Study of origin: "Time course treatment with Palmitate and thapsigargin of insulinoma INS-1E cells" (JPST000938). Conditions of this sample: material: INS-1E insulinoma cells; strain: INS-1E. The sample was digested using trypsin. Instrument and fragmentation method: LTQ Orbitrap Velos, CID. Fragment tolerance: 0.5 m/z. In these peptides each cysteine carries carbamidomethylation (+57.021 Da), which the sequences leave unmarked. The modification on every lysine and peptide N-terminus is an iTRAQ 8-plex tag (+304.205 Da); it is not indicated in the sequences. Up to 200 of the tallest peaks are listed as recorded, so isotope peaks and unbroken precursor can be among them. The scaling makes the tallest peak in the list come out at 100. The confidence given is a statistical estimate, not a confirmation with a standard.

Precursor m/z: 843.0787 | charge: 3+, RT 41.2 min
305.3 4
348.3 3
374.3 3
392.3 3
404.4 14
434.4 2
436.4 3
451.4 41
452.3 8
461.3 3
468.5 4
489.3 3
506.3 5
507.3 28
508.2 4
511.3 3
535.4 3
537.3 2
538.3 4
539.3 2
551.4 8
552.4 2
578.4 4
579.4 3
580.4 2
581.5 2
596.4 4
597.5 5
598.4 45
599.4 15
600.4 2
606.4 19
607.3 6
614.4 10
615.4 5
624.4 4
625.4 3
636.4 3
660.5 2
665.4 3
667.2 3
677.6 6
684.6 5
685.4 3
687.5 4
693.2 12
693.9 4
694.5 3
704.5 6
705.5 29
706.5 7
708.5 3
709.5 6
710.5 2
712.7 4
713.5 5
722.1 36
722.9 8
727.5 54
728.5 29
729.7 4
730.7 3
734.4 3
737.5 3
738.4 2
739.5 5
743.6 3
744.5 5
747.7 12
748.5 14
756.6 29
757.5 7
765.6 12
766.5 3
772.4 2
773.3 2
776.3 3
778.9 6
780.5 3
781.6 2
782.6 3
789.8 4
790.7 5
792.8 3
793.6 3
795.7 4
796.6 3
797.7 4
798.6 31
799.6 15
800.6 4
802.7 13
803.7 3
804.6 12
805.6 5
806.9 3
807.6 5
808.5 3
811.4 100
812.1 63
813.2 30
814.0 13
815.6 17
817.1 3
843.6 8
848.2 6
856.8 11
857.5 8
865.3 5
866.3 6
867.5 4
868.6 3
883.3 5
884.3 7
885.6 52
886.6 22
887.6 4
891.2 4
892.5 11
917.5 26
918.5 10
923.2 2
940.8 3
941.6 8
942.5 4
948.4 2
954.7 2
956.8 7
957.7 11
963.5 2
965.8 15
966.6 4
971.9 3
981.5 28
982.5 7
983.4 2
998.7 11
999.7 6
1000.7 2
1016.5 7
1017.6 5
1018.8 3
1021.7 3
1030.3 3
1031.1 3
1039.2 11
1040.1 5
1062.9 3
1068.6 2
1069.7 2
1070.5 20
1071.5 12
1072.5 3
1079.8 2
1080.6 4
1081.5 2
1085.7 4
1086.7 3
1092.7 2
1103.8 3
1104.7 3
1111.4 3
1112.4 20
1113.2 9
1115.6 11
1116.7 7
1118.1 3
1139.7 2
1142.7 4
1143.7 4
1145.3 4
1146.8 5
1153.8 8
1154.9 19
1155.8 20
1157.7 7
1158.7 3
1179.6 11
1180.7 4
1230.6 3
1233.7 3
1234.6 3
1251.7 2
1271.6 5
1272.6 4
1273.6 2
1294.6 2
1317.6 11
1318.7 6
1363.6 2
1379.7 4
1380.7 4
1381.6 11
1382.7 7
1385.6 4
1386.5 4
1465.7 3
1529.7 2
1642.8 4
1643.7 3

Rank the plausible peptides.
VM[+15.9949]NM[+15.9949]EESNNGSLSAEFK - 99%

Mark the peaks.
y3 = 727.5, y5 = 885.6, y2 = 598.4, y1 = 451.4, b10^2 = 722.1, y4 = 798.6, y3+i = 728.5, b11-H2O^2 = 756.6, y5+i = 886.6, b6 = 1070.5, y4+i = 799.6, y2+i = 599.4, b15^2 = 965.8, b1 = 404.4, b9^2 = 693.2, b6+i = 1071.5, b11^2 = 765.6, y6 = 998.7, b16^2 = 1039.2, b5 = 941.6, y1+i = 452.3, b2 = 551.4, y6+i = 999.7, b8 = 1271.6, b5+i = 942.5, b8+i = 1272.6, b9 = 1385.6, y8 = 1142.7, b12 = 1642.8, b9+i = 1386.5, y8+i = 1143.7, y7 = 1085.7, b12+i = 1643.7, b3 = 665.4, y7+i = 1086.7, b2+i = 552.4, b11 = 1529.7

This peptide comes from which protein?
Signal transducer and activator of transcription 3 (Stat3, P52631, Rattus norvegicus), residues 393 to 409.

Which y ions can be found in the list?
y1, y2, y3, y4, y5, y6, y7 and y8.

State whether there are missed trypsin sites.
Zero.